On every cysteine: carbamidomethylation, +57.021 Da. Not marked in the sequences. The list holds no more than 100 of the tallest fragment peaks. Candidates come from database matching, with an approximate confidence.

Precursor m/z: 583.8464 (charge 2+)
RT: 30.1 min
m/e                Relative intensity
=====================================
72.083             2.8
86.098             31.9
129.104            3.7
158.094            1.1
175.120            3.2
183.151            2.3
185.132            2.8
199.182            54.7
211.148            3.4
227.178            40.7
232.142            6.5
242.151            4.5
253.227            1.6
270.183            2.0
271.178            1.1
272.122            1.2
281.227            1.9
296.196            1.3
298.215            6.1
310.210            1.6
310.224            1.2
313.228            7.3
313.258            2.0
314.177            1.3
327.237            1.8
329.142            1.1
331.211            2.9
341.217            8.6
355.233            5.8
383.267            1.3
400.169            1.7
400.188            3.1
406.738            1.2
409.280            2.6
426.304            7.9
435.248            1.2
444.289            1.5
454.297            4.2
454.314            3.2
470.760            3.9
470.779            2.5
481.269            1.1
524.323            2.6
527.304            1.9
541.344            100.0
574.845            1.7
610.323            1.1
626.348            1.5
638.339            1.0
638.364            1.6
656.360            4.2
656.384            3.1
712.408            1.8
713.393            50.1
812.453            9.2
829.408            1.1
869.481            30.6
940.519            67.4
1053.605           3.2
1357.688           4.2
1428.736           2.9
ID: LLAGVGDPLVGR
Posterior probability: 99%
PTMs: none | Chemical formula: C52H91N15O15 | Calculated monoisotopic mass: 1165.6819 Da | Cleavages seen: 11 of 11 | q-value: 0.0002 | Source protein: Probable adenylyltransferase/sulfurtransferase MoeZ (moeZ, A0A2U8NL59) | Position in protein: 221-232 | Order taken from the database: none
Assignments: 541.344 (y5); 940.519 (y10); 199.182 (a2); 713.393 (y7); 227.178 (b2); 86.098 (imm(L/I)); 869.481 (y9); 812.453 (y8); 341.217 (internal LAGV); 426.304 (a5); 232.142 (y2); 298.215 (b3); 355.233 (b4); 242.151 (internal LAG); 454.297 (b5); 470.760 (y10^2); 175.120 (y1); 1053.605 (y11); 656.384 (y6); 331.211 (y3); 72.083 (imm(V)); 524.323 (y5-17); 270.183 (internal LVG); 527.304 (y11^2); 327.237 (a4); 574.845 (precursor-18^2); 310.210 (internal PLV); 638.364 (y6-18); 626.348 (b7); 444.289 (y4); 314.177 (y3-17); 435.248 (y9^2); 272.122 (internal VGD); 406.738 (y8^2); 158.094 (y1-17); 329.142 (internal GVGD)

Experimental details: The sample was taken from Streptomyces globisporus. The enzyme used for digestion was trypsin. Instrument used: TripleTOF 5600.